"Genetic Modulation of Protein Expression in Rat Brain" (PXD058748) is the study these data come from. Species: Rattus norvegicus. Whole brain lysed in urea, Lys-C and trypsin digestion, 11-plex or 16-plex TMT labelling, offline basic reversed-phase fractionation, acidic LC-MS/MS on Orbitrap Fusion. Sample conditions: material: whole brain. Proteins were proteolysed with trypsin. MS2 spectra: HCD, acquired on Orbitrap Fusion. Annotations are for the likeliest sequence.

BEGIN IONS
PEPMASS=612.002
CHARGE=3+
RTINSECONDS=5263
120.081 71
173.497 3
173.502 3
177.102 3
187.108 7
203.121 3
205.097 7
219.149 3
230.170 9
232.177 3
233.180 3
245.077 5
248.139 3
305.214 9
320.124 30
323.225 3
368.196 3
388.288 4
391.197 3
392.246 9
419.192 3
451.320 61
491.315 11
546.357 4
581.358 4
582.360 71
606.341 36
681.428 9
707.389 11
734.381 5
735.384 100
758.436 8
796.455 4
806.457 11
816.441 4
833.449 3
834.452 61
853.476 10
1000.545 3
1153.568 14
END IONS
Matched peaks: 451.320 y1+ +K(tmtpro), 582.360 y2+ +M, 681.428 y3+ +V, 796.455 y4+ +D, 853.476 y5+ +G, 1000.545 y6+ +F, 392.246 b1+ +(tmtpro)-S, 491.315 b2+ +V, 606.341 b3+ +D, 735.384 b4+ +E, 834.452 b5+ +V, 1153.568 b8+ +FGD, 816.441 b5-H2O+, 707.389 a4+, 806.457 a5+, 177.102 int(FG-CO), 205.097 int(FG), 245.077 int(DE), 320.124 int(FGD), 419.192 int(VFGD), 120.081 immonium F, 305.214 intact tag
Leading candidate: (tmtpro)-SVDEVFGDVMK(tmtpro)
Reliability: 0.99
Explained intensity: 88%
Bonds covered: 10 of 10
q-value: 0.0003
Protein: UMP-CMP kinase (Cmpk1, Q4KM73)
Position in protein: 180-190
Taxon: Rattus norvegicus
Neutral mass: 1832.984 Da